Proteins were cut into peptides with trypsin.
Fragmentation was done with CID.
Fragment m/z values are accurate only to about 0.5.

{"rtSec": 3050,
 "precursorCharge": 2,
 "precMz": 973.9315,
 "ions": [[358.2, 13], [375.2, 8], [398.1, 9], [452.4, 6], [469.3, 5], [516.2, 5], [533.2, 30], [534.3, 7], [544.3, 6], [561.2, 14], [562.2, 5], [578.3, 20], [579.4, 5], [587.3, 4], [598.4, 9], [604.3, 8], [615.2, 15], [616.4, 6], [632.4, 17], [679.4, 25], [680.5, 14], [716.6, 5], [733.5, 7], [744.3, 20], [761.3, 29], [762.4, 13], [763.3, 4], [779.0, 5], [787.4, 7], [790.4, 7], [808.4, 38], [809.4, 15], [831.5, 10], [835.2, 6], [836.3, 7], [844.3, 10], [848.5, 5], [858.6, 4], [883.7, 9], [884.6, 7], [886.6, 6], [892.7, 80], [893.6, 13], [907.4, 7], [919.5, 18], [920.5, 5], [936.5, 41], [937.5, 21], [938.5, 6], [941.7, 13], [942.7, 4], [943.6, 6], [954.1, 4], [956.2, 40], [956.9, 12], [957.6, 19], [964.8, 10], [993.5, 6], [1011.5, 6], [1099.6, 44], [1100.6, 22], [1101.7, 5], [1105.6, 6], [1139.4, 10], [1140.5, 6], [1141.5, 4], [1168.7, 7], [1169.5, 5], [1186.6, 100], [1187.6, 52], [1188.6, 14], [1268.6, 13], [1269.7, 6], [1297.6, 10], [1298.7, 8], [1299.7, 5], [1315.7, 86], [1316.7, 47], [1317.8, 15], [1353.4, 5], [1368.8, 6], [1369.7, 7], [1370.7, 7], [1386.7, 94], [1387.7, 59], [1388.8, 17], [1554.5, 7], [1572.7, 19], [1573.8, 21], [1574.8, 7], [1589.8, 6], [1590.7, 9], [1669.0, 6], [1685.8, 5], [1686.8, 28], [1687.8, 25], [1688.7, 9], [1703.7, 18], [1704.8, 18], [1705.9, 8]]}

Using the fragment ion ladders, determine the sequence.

At charge 2+, a precursor m/z of 973.9315 gives a neutral mass of 1945.848 Da.

y ladder as read from the C-terminus, with water plus a proton (19.018) as the base:
y? 578.3: +559.3 = an unassigned stretch
y? 679.4: +101.1 = T
y? 808.4: +129.0 = E
y? 936.5: +128.1 = K/Q
y? 1099.6: +163.1 = Y
y? 1186.6: +87.0 = S
y? 1315.7: +129.1 = E
y? 1386.7: +71.0 = A
y? 1572.7: +186.0 = W
y? 1686.8: +114.1 = N
From the last y ion up to MH+: 260.1 = possibly E + M, or F + L/I, or L/I + M(+15.99), or P + Y (order not shown)

With a proton (1.007) as the starting point, the b ladder from the N-terminus reads:
b? 375.2: +374.2 = an unassigned stretch
b? 561.2: +186.0 = W
b? 632.4: +71.2 = A
b? 761.3: +128.9 = E
b? 848.5: +87.2 = S
b? 1011.5: +163.0 = Y
b? 1139.4: +127.9 = K/Q
b? 1268.6: +129.2 = E
b? 1589.8: +321.2 = an unassigned stretch
b? 1703.7: +113.9 = N
Step from the last b ion to MH+ less water: 225.1 = possibly K/Q + P (order not shown)

From b 1589.8, y 578.3 and the neutral mass: 220.2 = possibly G + Y (order not shown)

That gives (260.1 Da)NWAESY(K/Q)ET(220.2 Da)N(225.1 Da); these steps do not settle the rest.

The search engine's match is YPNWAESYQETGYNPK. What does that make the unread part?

Gap 260.1 -> YP (260.116)
Gap 220.2 -> GY (220.085)
Gap 225.1 -> PK (225.148)
Whole peptide: calculated 1945.848 Da, measured 1945.848.

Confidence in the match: near certain, 99%
Peak annotations: y3 or b3-NH3 at 358.2, b3 at 375.2, a4 at 533.2, b4-NH3 at 544.3, b4 at 561.2, b4+i at 562.2, y5 at 578.3, y5+i at 579.4, a5 at 604.3, b5-NH3 at 615.2, b5 at 632.4, y6 at 679.4, y6+i at 680.5, a6 at 733.5, b6-NH3 at 744.3, b6 at 761.3, b6+i at 762.4, y7-H2O at 790.4, y7 at 808.4, y7+i at 809.4, b7-NH3 at 831.5, y14(2+) at 844.3, b7 at 848.5, y15(2+) at 892.7, y8-NH3 at 919.5, y8-NH3+i at 920.5, y8 at 936.5, y8+i at 937.5, prec-H2O(2+) at 964.8, b8-H2O at 993.5, b8 at 1011.5, y9 at 1099.6, y9+i at 1100.6, b9 at 1139.4, b9+i at 1140.5, y10-H2O at 1168.7, y10 at 1186.6, y10+i at 1187.6, b10 at 1268.6, b10+i at 1269.7, y11-H2O at 1297.6, y11-H2O+i at 1298.7, y11 at 1315.7, y11+i at 1316.7, y12-H2O at 1368.8, y12 at 1386.7, y12+i at 1387.7, y13 at 1572.7, y13+i at 1573.8, b13 at 1589.8, b14-H2O at 1685.8, y14 at 1686.8, y14+i at 1687.8, b14 at 1703.7, b14+i at 1704.8